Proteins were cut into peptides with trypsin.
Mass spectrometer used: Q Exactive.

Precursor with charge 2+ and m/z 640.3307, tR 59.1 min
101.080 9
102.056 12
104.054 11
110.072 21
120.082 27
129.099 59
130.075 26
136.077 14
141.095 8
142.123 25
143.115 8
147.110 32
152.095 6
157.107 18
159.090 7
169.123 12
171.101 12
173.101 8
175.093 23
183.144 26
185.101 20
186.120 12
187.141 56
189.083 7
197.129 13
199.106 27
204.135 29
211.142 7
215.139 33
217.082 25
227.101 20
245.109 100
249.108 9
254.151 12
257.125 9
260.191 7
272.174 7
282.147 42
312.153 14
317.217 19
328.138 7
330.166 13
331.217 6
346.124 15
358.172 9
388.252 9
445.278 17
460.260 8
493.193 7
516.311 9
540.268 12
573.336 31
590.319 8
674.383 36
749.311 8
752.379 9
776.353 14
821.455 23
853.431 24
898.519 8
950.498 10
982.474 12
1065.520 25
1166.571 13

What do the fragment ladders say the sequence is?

With a charge of 2+, the precursor at m/z 640.3307 amounts to 1278.647 Da as a neutral molecule.

y ions: C-terminus first, starting mass water plus a proton (19.018):
y1 147.110: +128.092 = K
y2 204.135: +57.025 = G
y3 317.217: +113.082 = L/I
y4 388.252: +71.035 = A
y5 445.278: +57.026 = G
y6 516.311: +71.033 = A
y7 573.336: +57.025 = G
y8 674.383: +101.047 = T
y9 821.455: +147.072 = F
y10 950.498: +129.043 = E
y11 1065.520: +115.022 = D
y12 1166.571: +101.051 = T
From the last y ion up to MH+: 113.08 = L/I

For the b series, read from the N-terminus and start from a proton (1.007):
b2 215.139: +214.132 = a gap that fits L/I + T (order open)
b3 330.166: +115.027 = D

Assigned peptide ITDEFTGAGAIGK, theoretical mass 1278.646 Da. Telling L from I takes more than these masses.

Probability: 99%
Marked peaks: 147.110 y1 | 204.135 y2 | 317.217 y3 | 388.252 y4 | 445.278 y5 | 516.311 y6 | 573.336 y7 | 674.383 y8 | 821.455 y9 | 950.498 y10 | 1065.520 y11 | 1166.571 y12 | 215.139 b2 | 330.166 b3 | 197.129 b2-H2O | 312.153 b3-H2O | 187.141 a2 | 257.125 internal GAGA | 346.124 internal TDE | 493.193 internal TDEF | 102.056 Imm-E | 120.082 Imm-F